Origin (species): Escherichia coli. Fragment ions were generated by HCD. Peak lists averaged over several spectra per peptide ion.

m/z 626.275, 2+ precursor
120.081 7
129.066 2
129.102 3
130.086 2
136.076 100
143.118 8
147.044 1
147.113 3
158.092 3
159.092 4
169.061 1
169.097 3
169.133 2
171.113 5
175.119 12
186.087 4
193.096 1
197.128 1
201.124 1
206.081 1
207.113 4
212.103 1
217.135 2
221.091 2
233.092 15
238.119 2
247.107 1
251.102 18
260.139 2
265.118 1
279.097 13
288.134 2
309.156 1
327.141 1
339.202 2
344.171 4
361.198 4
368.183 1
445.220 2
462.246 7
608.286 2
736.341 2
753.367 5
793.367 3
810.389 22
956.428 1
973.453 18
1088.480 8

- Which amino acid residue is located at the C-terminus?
  That is arginine (R).

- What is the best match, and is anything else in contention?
  YDYGQYTWR (0.99)

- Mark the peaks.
  136.076 is imm. Y | 810.389 is y6 | 973.453 is y7 | 251.102 is a2 | 279.097 is b2 | 175.119 is y1 | 1088.480 is y8 | 462.246 is y3 | 753.367 is y5 | 361.198 is y2 | 159.092 is imm. W | 344.171 is y2-NH3 | 186.087 is internal-GQ | 793.367 is y6-NH3 | 158.092 is y1-NH3 | 221.091 is internal-YG | 288.134 is internal-TW | 736.341 is y5-NH3 | 445.220 is y3-NH3 | 608.286 is y4-NH3 | 260.139 is internal-TW-CO | 956.428 is y7-NH3 | 193.096 is internal-YG-CO | 247.107 is internal-YT-H2O | 265.118 is internal-YT | 368.183 is y5-H2O^2

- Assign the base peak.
  Ion: imm. Y. m/z: 136.076. Corresponds to the immonium ion of tyrosine.

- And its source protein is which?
  Respiratory nitrate reductase 2 gamma chain (narV, P0AF32), residues 29 to 37; the same sequence is also encoded elsewhere (other genes: 1).

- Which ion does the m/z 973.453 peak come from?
  m/z: 973.453 | Ion: y7 | Description: the last 7 residues (YGQYTWR), charge 1+